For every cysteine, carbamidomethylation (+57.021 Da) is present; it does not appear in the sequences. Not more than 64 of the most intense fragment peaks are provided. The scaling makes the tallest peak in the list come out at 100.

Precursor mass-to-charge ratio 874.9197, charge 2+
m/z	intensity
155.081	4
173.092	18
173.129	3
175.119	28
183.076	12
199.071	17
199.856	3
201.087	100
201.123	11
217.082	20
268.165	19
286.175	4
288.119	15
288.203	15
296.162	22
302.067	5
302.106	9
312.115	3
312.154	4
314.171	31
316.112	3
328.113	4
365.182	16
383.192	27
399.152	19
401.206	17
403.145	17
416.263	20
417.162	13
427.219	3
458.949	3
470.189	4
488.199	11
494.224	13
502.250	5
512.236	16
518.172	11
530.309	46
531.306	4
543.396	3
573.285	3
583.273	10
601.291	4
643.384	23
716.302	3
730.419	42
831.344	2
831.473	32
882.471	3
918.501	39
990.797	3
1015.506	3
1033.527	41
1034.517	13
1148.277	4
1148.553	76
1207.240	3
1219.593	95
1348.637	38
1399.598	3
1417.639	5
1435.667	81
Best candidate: EAISEADDSTSLNQIR
Conf.: near certain, 99%
Modifications: none; Theoretical neutral mass: 1747.8224 Da; Matched intensity: 84%; Neutral mass: 1747.825 Da
Peaks accounted for: 201.09 b2, 1219.59 y11, 1435.67 y13, 1148.55 y10, 530.31 y4, 730.42 y6, 1033.53 y9, 918.50 y8, 1348.64 y12, 831.47 y7, 314.17 b3, 175.12 y1, 383.19 b4-18, 643.38 y5, 296.16 b3-18, 416.26 y3, 217.08 int(SE), 173.09 a2, 401.21 b4, 403.15 int(SEAD), 199.07 int(SE-18), 512.24 b5-18, 288.12 int(SEA), 288.20 y2, 183.08 b2-18, 201.12 int(IS), 583.27 b6-18, 1417.64 y13-18, 601.29 b6, 286.18 a3, 716.30 b7, 173.13 int(IS-28), 573.29 a6, 316.11 int(EAD), 1015.51 y9-18, 831.34 b8

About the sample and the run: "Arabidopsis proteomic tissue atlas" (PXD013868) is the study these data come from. The sample under study is from Arabidopsis thaliana. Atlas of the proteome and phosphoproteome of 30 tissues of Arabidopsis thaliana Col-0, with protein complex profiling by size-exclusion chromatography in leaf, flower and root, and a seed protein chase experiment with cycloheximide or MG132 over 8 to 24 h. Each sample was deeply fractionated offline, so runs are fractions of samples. Experimental condition: strain: Columbia-0; genotype: wild type. Digestion protease: trypsin. Fragment spectra were generated by HCD and measured on Q Exactive HF.